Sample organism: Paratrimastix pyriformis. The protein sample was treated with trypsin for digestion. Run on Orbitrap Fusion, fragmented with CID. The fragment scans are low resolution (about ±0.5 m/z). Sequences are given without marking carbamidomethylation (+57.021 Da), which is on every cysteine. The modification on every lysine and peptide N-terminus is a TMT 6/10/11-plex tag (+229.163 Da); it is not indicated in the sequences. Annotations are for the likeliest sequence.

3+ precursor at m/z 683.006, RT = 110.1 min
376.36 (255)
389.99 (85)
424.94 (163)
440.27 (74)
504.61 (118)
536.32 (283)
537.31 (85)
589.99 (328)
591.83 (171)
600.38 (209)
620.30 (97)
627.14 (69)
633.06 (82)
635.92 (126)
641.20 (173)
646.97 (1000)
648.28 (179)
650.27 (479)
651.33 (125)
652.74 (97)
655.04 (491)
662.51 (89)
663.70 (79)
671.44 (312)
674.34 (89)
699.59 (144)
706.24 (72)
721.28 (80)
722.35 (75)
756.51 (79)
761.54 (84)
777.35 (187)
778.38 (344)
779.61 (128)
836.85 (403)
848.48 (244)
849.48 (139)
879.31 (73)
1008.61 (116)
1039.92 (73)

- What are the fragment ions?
  b10-H2O++ 655.04
y3 650.27
b13++ 836.85
y5 778.38
y2 536.32
y1 376.36
b6 848.48
y8++ 600.38
b5 777.35
b6++ 424.94
b11++ 699.59
b6 13C 849.48
y9++ 635.92
y3 13C 651.33
b7++ 504.61
b7 1008.61
y5++ 389.99
y2 13C 537.31
y4 721.28
b12++ 756.51
y6++ 440.27
y6 879.31

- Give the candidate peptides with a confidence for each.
    LFGMVACCTGANCK [99%]